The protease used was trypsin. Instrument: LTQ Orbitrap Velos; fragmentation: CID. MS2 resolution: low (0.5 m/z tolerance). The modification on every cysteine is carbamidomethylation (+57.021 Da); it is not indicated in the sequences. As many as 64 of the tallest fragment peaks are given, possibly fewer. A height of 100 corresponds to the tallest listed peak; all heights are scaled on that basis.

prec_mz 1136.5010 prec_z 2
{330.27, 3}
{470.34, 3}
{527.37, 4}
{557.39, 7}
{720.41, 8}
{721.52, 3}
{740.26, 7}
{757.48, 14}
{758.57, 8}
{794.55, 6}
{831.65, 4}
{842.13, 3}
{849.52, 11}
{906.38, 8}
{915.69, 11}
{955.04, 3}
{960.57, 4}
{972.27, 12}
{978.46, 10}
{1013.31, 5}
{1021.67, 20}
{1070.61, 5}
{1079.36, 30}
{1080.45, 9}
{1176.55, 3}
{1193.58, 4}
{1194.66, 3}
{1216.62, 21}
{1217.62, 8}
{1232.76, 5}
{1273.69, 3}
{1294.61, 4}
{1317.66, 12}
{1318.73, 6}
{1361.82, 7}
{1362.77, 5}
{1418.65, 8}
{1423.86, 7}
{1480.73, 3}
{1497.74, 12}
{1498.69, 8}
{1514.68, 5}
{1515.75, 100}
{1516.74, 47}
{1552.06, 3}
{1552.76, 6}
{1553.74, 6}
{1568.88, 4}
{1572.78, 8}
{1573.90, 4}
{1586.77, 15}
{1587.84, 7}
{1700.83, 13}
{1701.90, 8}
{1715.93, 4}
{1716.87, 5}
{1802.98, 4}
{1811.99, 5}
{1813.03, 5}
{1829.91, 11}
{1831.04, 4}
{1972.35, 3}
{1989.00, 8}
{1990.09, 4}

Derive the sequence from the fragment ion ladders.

Precursor m/z 1136.5010 at 2+ works out to 2270.987 Da neutral mass.

y series, reading in from the C-terminus, initial value water plus a proton (19.018):
y? 470.34: +451.32 = a stretch of undetermined residues
y? 557.39: +87.05 = S
y? 720.41: +163.02 = Y
y? 849.52: +129.11 = E
y? 978.46: +128.94 = E
y? 1216.62: +238.16 = maybe H + T; order not shown
y? 1317.66: +101.04 = T
y? 1418.65: +100.99 = T
y? 1515.75: +97.10 = P
y? 1586.77: +71.02 = A
y? 1700.83: +114.06 = N
y? 1829.91: +129.08 = E
Remainder from the last y ion to MH+: 442.08 = a stretch of undetermined residues

We read the b series from the N-terminus, starting from a proton (1.007):
b? 330.27: +329.26 = a stretch of undetermined residues
b? 757.48: +427.21 = a stretch of undetermined residues
b? 1193.58: +436.10 = a stretch of undetermined residues
b? 1294.61: +101.03 = T
b? 1423.86: +129.25 = E
b? 1552.76: +128.90 = E
b? 1715.93: +163.17 = Y
b? 1802.98: +87.05 = S
b? 1989.00: +186.02 = maybe W, or A + D, or E + G, or S + V; order not shown
Subtract the last b ion from the whole peptide (MH+, less water): 264.98 = maybe H + K/Q; order not shown

From b 330.27, y 1829.91 and the neutral mass: 112.82 = L/I
From b 1193.58, y 1216.62 and the neutral mass: 137.20 = H

From these steps alone: <gap 329.26>LENAPTTHTEEYS<gap 186.02><gap 264.98>. L stands for leucine or isoleucine, which have the same mass.

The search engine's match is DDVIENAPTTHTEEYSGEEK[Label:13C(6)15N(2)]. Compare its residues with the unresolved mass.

DDV accounts for the 329.26 gap (calc. 329.122).
GE accounts for the 186.02 gap (calc. 186.064).
EK[Label:13C(6)15N(2)] accounts for the 264.98 gap (calc. 265.152).
Peptide mass: 2270.991 Da (calculated).

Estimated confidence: secure
Annotation: y13 at 1515.75 | y13 isotope at 1516.74 | y19++ or y9 at 1079.36 | y10 at 1216.62 | y18++ at 1021.67 | y14 at 1586.77 | b7 at 757.48 | y15 at 1700.83 | y11 at 1317.66 | y13-H2O at 1497.74 | y17++ at 972.27 | y7 at 849.52 | y16 at 1829.91 | y16++ at 915.69 | y8 at 978.46 | y6 at 720.41 | b18 at 1989.00 | y15 isotope at 1701.90 | y12 at 1418.65 | y10 isotope at 1217.62 | y5 at 557.39 | b7-NH3 at 740.26 | b13 at 1423.86 | y14 isotope at 1587.84 | b14 isotope at 1553.74 | y11 isotope at 1318.73 | b14 at 1552.76 | y16-H2O isotope at 1813.03 | b15 isotope at 1716.87 | y16-H2O at 1811.99 | b18 isotope at 1990.09 | b15 at 1715.93 | b12 at 1294.61 | b16 at 1802.98 | y16 isotope at 1831.04 | y14-H2O at 1568.88 | y8-H2O at 960.57 | b11 at 1193.58 | y4 at 470.34 | y6 isotope at 721.52 | b11 isotope at 1194.66 | b11-NH3 at 1176.55 | b3 at 330.27